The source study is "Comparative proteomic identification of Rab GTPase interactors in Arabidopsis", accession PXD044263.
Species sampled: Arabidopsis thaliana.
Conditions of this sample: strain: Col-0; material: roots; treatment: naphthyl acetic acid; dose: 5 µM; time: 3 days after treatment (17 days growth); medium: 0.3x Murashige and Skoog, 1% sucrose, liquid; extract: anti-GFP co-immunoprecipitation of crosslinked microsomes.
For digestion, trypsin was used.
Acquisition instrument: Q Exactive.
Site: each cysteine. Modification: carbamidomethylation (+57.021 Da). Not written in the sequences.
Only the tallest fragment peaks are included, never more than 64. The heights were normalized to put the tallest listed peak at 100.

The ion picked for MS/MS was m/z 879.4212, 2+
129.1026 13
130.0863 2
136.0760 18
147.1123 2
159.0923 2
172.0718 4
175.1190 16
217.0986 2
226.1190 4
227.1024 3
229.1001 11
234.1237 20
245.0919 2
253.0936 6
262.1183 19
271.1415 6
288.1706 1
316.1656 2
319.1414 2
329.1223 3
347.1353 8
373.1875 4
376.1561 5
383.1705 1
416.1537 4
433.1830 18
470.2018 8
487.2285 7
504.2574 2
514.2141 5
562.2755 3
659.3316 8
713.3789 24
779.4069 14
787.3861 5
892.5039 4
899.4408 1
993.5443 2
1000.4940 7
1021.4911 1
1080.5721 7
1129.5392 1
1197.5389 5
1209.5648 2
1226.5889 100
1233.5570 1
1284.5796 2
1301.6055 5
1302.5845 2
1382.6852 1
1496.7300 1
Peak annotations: 175.1190 y1, 713.3789 y5, 899.4408 y7, 1000.4940 y8, 1129.5392 y9, 1226.5889 y10, 1382.6852 y12, 1496.7300 y13, 262.1183 b2, 376.1561 b3, 433.1830 b4, 1209.5648 y10-NH3, 245.0919 b2-NH3, 416.1537 b4-NH3, 234.1237 a2, 172.0718 internal NG, 227.1024 internal PE, 271.1415 internal NGV, 319.1414 internal FNG, 514.2141 internal PETAD
Sequences that fit:
1. NFNGVPETADMFFLR (very strong)
Elemental formula: C80H116N20O23S | Calculated mass: 1756.8243 Da | Mass error: +2.0 ppm | Bonds covered: 9 of 14 | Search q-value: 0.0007 | Measured neutral mass: 1756.828 Da